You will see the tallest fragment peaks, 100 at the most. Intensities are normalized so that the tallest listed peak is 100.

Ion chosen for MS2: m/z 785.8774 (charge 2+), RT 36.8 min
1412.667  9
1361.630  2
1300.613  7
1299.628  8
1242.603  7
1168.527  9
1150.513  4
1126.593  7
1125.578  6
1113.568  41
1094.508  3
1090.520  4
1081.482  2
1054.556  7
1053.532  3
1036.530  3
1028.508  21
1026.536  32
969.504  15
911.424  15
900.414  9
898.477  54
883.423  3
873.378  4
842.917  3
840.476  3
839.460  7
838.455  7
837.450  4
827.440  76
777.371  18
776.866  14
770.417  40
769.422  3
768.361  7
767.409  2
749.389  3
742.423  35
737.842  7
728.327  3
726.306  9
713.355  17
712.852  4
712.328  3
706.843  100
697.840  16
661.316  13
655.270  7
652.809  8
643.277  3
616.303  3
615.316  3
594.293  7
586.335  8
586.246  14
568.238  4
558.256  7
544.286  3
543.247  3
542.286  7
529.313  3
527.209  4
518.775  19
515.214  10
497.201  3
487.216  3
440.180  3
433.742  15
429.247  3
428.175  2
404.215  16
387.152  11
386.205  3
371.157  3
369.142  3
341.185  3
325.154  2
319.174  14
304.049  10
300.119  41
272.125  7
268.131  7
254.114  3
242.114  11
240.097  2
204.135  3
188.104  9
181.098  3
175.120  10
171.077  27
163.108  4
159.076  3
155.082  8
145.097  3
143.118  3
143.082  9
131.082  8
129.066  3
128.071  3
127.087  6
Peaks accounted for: 175.12 (y1 +R); 319.17 (y3 +GS); 529.31 (y5 +PI); 586.34 (y6 +G); 770.42 (y8 +PS); 827.44 (y9 +G); 898.48 (y10 +A); 969.50 (y11 +A); 1026.54 (y12 +G); 1113.57 (y13 +S); 1242.60 (y14 +E); 1299.63 (y15 +G); 1412.67 (y16 +P(+15.99)); 706.84 (y16 2+); 159.08 (b2 +GT); 272.13 (b3 +P(+15.99)); 697.84 (y16-H2O 2+); 254.11 (b3-H2O); 440.18 (b5-H2O); 527.21 (b6-H2O); 655.27 (b8-H2O); 726.31 (b9-H2O); 131.08 (a2); 776.87 (precursor-H2O 2+); 777.37 (precursor-NH3 2+); 127.09 (int(GP-CO)); 129.07 (int(GA)); 143.08 (int(AA)); 155.08 (int(GP)); 171.08 (int(P(+15.99)G)); 242.11 (int(GPS)); 300.12 (int(P(+15.99)GE)); 387.15 (int(P(+15.99)GES)); 515.21 (int(P(+15.99)GESGA))
Putative peptide: GTP(+15.99)GESGAAGPSGPIGSR
Confidence in the match: 90%
Elemental formula: C63H103N21O26
Theoretical neutral mass: 1569.7383 Da
Mass error: +1.2 ppm
Cleavages seen: 13 of 17
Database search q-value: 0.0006
Source protein: Collagen alpha-2(I) chain (Col1a2, Q01149)
Residues: 598-615
Species: Mus musculus
Measured neutral mass: 1569.740 Da
Stretches of unproven order: G1-T2, P11-S12, P14-I15, G16-S17

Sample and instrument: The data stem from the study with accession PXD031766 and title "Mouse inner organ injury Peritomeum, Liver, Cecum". Organism of origin: Mus musculus. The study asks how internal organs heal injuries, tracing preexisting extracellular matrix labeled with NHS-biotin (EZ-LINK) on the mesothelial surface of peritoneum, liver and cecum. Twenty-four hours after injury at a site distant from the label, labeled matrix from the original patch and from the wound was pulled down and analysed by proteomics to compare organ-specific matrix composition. Sample details: strain: C57BL/6J; genotype: wild type; material: peritoneum; site: original labeled patch; treatment: surface matrix labeling with NHS-biotin and distant injury; time: 24 hours post injury; extract: streptavidin pulldown of biotin-labeled matrix. Enzyme used for proteolysis: trypsin. Setup: Q Exactive HF, HCD.